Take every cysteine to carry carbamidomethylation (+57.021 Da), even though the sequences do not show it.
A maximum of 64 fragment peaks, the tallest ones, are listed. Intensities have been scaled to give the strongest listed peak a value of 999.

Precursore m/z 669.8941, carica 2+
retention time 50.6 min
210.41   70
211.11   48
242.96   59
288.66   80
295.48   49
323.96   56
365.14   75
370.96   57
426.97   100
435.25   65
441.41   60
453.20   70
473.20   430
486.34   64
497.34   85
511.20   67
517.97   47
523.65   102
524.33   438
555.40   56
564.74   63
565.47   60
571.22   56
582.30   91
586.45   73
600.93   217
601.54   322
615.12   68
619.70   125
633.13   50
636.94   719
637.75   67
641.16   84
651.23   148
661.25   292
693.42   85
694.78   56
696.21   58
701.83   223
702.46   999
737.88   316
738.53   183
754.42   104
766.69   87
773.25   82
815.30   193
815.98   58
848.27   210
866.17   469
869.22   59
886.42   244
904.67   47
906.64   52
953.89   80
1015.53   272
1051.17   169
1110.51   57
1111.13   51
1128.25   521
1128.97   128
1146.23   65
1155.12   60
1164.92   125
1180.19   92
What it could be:
- PLIEAITQGQLR | secure, 99%
Modifications: none | Molecular formula: C59H103N17O18 | Explained intensity: 48% | Bond coverage: 7 of 11 | Neutral mass: 1337.774 Da
Peak identities: b2 211.11, b3 323.96, b4-H2O 435.25, b4 453.20, y4 473.20, b5 524.33, y10++ 564.74, y5 601.54, y6 702.46, b7 738.53, y7 815.30, b8-H2O 848.27, b8 866.17, y8 886.42, y9 1015.53, y10-H2O 1110.51, y10 1128.25

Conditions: This one is from Trichococcus patagoniensis. Sample details: strain: DSM 18806T; material: cells; treatment: growth at 0 °C; extract: French press lysate, in-gel tryptic digest; fraction: gel slice d. Digestion: trypsin. Which instrument and fragmentation? LTQ Orbitrap and CID. Expect fragment mass errors of up to 0.5 m/z.